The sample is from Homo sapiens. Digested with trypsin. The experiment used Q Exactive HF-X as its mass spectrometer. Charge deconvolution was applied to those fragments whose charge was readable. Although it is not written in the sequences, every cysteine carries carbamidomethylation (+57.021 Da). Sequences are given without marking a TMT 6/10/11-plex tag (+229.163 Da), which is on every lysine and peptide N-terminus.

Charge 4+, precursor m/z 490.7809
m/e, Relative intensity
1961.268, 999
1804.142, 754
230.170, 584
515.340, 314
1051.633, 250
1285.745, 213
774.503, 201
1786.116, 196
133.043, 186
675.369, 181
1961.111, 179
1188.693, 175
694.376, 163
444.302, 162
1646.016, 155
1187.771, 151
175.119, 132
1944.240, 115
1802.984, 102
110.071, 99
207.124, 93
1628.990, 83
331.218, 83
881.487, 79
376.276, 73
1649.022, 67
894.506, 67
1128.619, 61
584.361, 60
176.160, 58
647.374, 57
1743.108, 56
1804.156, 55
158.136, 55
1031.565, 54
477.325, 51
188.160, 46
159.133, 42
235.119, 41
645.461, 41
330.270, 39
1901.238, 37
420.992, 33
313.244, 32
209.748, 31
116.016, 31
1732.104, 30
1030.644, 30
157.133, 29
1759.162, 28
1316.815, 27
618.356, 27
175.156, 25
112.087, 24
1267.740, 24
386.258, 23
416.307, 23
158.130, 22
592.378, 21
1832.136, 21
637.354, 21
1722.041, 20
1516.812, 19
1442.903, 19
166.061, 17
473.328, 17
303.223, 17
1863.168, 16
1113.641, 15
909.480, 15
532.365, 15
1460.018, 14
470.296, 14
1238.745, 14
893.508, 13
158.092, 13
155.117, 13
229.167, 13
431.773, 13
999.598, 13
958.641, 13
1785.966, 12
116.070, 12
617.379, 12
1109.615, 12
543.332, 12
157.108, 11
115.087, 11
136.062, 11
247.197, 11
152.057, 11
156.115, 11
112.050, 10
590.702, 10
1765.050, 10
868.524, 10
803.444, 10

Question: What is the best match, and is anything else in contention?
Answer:
* TIACPHKGCTK: very high

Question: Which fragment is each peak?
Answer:
110.071	Imm-H
133.043	Imm-C(cam)
230.170	intact tag
303.223	a1
331.218	b1
376.276	y1
416.307	a2
444.302	b2
477.325	y2
515.340	b3
592.378	int(PHK)
637.354	y3
647.374	a4
675.369	b4
694.376	y4
881.487	a6
909.480	b6
1051.633	y5
1188.693	y6
1267.740	y7-H2O
1285.745	y7
1516.812	y9

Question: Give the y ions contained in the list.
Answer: y1, y2, y3, y4, y5, y6, y7 and y9.

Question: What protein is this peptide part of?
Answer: Transcriptional repressor protein YY1 (YY1, P25490), residues 295 to 305.

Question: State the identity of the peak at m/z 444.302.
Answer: Assignment for m/z 444.302: b2, i.e. the first 2 residues (TI), charge 1+.

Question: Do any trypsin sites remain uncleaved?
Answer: Yes, 1; the enzyme did not cut after K7.